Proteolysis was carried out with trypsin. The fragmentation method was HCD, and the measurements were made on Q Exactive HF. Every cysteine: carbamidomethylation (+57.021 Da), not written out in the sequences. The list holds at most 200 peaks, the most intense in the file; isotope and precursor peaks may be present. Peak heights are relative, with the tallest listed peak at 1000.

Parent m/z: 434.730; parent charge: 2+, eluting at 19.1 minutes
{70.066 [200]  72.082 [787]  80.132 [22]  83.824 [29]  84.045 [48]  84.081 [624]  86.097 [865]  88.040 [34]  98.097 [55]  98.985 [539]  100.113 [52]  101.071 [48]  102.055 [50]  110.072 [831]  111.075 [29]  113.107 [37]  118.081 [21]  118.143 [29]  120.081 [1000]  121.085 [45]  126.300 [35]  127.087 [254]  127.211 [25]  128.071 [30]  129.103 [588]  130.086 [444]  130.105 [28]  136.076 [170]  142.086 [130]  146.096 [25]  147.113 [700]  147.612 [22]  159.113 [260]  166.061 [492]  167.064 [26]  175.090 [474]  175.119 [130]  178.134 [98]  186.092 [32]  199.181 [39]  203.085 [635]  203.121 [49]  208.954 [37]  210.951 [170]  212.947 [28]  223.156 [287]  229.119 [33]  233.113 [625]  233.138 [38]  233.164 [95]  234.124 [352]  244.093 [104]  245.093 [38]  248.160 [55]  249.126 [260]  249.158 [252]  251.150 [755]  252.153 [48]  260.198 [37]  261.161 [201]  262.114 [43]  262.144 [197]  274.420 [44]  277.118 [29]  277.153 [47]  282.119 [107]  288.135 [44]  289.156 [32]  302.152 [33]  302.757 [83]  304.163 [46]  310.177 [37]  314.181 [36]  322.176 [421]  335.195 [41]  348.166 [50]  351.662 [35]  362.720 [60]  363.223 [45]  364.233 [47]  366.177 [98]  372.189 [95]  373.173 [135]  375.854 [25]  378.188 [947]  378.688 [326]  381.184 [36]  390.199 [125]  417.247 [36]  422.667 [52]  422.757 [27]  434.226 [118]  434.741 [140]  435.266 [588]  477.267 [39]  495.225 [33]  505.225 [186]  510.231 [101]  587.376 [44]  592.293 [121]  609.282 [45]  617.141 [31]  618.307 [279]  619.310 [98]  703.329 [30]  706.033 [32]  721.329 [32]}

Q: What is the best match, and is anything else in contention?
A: IHLDQDK
Confidence in the match: very strong
Runners-up: n/a

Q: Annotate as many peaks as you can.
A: 378.188 [y6^2], 86.097 [imm L/I], 110.072 [imm H], 251.150 [b2], 147.113 [y1], 84.081 [imm K-NH3], 129.103 [y1-H2O], 130.086 [y1-NH3], 378.688 [y6^2 isotope], 223.156 [a2], 618.307 [y5], 262.144 [y2], 505.225 [y4], 373.173 [y3-NH3], 390.199 [y3], 619.310 [y5 isotope], 366.177 [internal-HLD], 372.189 [y3-H2O], 84.045 [imm Q-NH3], 101.071 [imm Q], 252.153 [b2 isotope], 364.233 [b3], 304.163 [b5^2], 233.138 [b2-H2O], 88.040 [imm D], 111.075 [imm H isotope], 130.105 [y1-H2O isotope]

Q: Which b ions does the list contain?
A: b2, b3 and b5.

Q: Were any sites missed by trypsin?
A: No, none.

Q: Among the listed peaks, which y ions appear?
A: y1, y2, y3, y4, y5 and y6.

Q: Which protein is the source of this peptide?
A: Probable phosphorylase b kinase regulatory subunit alpha (CG7766, Q9W391), residues 569 to 575; it is shared, with other genes numbering 1.